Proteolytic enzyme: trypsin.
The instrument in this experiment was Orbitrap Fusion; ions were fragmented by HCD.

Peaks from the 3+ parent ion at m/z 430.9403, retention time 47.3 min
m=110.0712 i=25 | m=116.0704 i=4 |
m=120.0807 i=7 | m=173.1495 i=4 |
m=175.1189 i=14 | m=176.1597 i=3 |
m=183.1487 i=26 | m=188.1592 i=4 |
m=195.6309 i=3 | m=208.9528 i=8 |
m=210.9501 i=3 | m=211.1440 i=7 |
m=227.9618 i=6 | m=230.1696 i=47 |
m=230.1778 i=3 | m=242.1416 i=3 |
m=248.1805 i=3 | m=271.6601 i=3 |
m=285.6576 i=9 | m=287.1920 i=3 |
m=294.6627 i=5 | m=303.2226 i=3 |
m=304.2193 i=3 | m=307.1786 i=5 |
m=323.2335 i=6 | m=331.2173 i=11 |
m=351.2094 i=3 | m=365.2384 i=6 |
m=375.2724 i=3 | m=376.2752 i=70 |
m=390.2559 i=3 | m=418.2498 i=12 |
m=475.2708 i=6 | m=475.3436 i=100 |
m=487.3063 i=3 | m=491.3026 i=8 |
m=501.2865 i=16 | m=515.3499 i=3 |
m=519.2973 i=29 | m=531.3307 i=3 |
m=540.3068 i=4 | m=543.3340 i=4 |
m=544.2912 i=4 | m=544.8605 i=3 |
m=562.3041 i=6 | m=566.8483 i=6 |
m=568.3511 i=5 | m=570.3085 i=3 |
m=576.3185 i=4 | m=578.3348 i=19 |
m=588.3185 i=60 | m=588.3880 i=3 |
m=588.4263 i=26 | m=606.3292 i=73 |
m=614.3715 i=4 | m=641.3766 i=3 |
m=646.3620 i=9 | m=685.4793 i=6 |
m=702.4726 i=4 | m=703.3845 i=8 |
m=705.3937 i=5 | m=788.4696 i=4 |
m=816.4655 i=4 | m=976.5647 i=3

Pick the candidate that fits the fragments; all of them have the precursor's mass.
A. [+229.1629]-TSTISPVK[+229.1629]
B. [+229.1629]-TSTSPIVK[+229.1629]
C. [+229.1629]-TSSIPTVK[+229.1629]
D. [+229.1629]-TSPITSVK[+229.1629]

(B)
How many b and y ions match? 6 for A, 10 for B, 5 for C and 5 for D.

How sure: 99%
Interpreted peaks:
183.1487: internal PI-CO
211.1440: internal PI
230.1696: tag ion
303.2226: a1
331.2173: b1
376.2752: y1
390.2559: a2
418.2498: b2
475.3436: y2
491.3026: a3
501.2865: b3-H2O
519.2973: b3
578.3348: a4
588.3185: b4-H2O
588.4263: y3
606.3292: b4
685.4793: y4
703.3845: b5
788.4696: a6
816.4655: b6